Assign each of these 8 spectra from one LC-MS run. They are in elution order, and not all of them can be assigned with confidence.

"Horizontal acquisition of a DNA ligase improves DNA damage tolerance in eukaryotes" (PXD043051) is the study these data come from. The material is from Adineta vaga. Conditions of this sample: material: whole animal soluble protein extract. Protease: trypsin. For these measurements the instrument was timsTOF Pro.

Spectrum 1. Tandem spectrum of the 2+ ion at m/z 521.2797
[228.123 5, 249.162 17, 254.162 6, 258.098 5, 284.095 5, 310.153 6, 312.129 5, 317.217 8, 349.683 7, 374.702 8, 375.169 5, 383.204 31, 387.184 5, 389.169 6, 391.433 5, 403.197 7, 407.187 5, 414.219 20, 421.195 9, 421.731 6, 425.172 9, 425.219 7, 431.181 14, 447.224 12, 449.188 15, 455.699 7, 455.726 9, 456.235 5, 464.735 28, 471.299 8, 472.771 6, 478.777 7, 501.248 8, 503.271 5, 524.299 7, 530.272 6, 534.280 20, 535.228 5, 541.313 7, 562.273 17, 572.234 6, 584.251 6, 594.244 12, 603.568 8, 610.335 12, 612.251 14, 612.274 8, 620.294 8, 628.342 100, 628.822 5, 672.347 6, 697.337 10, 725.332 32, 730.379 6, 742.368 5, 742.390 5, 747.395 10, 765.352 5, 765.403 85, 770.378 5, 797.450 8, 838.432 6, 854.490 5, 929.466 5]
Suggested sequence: IYHSSHIGK
Posterior probability: 0.99
Bonds covered: 6 of 8; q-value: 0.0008
Assignments:
  249.162 a2
  312.129 internal-HSS
  317.217 y3
  383.204 y7 2+
  414.219 b3
  449.188 internal-HSSH
  455.726 y8-H2O 2+
  464.735 y8 2+
  501.248 b4
  541.313 y5
  610.335 y6-H2O
  628.342 y6
  725.332 b6
  747.395 y7-H2O
  765.403 y7
  838.432 b7

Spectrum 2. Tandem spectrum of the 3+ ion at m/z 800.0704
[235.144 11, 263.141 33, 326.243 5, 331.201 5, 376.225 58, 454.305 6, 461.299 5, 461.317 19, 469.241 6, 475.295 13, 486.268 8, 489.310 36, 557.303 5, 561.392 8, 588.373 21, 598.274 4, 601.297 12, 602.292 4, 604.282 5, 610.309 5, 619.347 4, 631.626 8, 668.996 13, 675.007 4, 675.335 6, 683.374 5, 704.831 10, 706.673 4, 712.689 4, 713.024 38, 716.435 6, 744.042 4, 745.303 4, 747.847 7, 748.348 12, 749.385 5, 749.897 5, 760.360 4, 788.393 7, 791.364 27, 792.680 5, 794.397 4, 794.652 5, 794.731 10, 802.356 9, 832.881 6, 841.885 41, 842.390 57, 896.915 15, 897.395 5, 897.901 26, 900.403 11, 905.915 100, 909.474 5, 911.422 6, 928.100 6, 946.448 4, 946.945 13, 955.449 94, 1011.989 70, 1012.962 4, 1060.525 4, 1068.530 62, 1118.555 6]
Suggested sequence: YVLLVQTSSSSYRPGD(-h2o)DMELR
Posterior probability: 0.05
Also possible: YVLLVQTSSSSYRPGDD(-h2o)MELR - 0.05; YVLLVQTSSSSYRPGDDME(-h2o)LR - 0.05; YVLLVQTSSSS(-h2o)YRPGDDMELR - 0.05
Localization is not certain.
Assignments (best match):
  235.144 a2
  263.141 b2
  376.225 b3
  454.305 internal-LLVQ
  461.317 a4
  489.310 b4
  588.373 b5
  712.689 y19 3+
  716.435 b6
  747.847 y13 2+
  748.348 y13 2+ isotope
  791.364 y14 2+
  794.397 precursor-NH3 3+
  794.731 precursor-NH3 3+ isotope
  832.881 y15-H2O 2+
  841.885 y15 2+
  842.390 y15 2+ isotope
  896.915 y16-H2O 2+
  897.395 y16-NH3 2+
  905.915 y16 2+
  946.448 y17-H2O 2+
  946.945 y17-NH3 2+
  955.449 y17 2+
  1011.989 y18 2+
  1068.530 y19 2+

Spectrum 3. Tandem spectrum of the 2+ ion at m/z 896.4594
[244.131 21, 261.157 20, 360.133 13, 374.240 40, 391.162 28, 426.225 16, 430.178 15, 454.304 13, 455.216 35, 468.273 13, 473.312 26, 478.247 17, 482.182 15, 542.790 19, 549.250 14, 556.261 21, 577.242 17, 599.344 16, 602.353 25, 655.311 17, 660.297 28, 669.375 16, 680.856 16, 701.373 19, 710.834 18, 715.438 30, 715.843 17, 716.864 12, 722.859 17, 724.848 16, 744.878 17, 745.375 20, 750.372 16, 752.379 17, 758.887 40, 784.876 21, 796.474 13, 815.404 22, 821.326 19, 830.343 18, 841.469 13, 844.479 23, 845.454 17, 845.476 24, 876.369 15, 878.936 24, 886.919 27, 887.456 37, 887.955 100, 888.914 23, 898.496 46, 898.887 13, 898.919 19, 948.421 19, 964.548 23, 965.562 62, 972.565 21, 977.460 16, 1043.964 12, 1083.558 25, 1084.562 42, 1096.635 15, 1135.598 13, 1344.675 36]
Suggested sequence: not identified

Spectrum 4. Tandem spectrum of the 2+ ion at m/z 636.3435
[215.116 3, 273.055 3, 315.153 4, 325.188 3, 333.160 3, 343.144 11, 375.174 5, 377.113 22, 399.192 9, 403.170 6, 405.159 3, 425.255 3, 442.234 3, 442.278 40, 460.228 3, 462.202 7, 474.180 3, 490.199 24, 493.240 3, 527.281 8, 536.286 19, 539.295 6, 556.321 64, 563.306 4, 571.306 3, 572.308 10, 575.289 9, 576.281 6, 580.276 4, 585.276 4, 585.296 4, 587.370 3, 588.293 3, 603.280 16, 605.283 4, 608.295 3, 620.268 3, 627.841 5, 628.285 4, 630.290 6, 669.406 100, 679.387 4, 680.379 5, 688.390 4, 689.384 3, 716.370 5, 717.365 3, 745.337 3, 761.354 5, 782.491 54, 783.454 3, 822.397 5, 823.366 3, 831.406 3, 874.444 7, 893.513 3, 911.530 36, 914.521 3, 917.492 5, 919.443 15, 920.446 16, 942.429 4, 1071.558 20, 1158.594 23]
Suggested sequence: unidentified

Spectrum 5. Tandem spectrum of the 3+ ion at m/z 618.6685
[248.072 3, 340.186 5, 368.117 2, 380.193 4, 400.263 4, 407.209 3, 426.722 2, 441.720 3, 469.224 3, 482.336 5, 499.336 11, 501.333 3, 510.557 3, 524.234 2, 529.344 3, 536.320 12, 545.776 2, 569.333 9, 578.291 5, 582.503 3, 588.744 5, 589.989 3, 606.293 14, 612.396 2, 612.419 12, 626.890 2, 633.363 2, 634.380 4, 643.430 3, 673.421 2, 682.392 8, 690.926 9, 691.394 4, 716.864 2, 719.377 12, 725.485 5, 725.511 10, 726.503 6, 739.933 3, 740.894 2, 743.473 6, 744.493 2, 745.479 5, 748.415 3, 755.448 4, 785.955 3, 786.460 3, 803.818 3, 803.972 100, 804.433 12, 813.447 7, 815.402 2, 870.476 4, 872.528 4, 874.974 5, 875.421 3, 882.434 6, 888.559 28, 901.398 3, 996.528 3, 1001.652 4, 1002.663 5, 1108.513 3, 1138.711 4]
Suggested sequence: no reliable match

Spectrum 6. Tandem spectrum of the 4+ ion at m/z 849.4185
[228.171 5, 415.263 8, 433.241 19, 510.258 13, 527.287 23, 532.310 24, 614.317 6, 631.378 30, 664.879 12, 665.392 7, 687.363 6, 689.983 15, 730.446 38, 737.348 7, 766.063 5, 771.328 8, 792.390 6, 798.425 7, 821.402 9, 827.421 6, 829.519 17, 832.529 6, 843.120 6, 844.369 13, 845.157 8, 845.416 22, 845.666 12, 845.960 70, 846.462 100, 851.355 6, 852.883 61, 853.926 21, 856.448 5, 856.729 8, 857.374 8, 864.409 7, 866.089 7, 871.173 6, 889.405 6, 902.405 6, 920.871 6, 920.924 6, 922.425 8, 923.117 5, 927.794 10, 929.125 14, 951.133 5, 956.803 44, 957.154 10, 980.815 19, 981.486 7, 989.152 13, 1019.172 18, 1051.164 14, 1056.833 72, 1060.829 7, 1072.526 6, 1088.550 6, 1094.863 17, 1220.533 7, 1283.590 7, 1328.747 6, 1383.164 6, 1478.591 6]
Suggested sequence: LLDNAGWEDVSQMKDPH(ox)QPSSE(me)AVVVVGAASK
Posterior probability: 0.10
Also possible: LLDNAGWEDVSQMKDPHQP(ox)SSE(me)AVVVVGAASK - 0.10; LLDNAGWEDVSQM(ox)KD(me)PHQPSSEAVVVVGAASK - 0.05; LLDNAGWED(me)VSQM(ox)KDPHQPSSEAVVVVGAASK - 0.05
Localization is not certain.
Assignments (best match):
  415.263 y9 2+
  433.241 y5
  510.258 b5-NH3
  527.287 b5
  532.310 y6
  631.378 y7
  730.446 y8
  798.425 y16 2+
  829.519 y9
  845.157 precursor-NH3 4+
  845.416 precursor-NH3 4+ isotope
  845.666 precursor-NH3 4+ 2nd isotope
  956.803 y27 3+
  1056.833 y30 3+
  1283.590 b23 2+

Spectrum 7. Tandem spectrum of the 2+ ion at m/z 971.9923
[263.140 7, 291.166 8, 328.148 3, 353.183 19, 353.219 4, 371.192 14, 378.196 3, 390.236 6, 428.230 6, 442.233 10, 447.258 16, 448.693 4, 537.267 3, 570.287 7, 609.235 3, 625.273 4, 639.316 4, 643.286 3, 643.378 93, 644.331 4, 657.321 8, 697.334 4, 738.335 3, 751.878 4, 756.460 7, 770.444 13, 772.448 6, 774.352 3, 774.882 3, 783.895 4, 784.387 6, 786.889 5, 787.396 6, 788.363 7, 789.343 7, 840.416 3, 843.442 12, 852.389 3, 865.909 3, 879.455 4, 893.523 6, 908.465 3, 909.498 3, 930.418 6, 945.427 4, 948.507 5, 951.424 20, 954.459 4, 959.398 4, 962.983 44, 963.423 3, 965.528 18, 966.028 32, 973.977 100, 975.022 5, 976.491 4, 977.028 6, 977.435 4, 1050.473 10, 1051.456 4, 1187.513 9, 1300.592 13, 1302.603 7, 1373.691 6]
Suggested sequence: unknown

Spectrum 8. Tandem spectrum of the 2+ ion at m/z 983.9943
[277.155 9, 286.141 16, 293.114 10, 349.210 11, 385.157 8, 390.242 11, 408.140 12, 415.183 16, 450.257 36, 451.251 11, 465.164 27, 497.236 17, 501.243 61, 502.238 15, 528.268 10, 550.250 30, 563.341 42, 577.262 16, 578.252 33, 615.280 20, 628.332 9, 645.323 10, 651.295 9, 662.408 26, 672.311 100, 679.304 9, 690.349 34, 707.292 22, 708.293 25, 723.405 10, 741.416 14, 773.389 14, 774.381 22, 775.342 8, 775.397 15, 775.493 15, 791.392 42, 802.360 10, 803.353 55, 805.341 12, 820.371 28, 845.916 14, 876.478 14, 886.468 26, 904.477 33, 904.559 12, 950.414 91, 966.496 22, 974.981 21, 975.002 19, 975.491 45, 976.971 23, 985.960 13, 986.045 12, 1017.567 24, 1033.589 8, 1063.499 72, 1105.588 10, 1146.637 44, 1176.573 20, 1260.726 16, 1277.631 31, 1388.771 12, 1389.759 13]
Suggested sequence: YEDGIEINEQ(deam)IVITTTK
Posterior probability: 0.70
Also possible: YEDGIEINEQIVITTTK selected as M+1 - 0.20; YEDGIEIN(deam)EQIVITTTK - 0.05
Assignments (best match):
  286.141 internal-DGI
  293.114 b2
  349.210 y3
  408.140 b3
  415.183 internal-EDGI
  450.257 y4
  465.164 b4
  550.250 a5
  563.341 y5
  578.252 b5
  662.408 y6
  707.292 b6
  775.493 y7
  802.360 b7-H2O
  820.371 b7
  974.981 precursor-H2O 2+
  975.491 precursor-NH3 2+
  1033.589 y9
  1260.726 y11
  1389.759 y12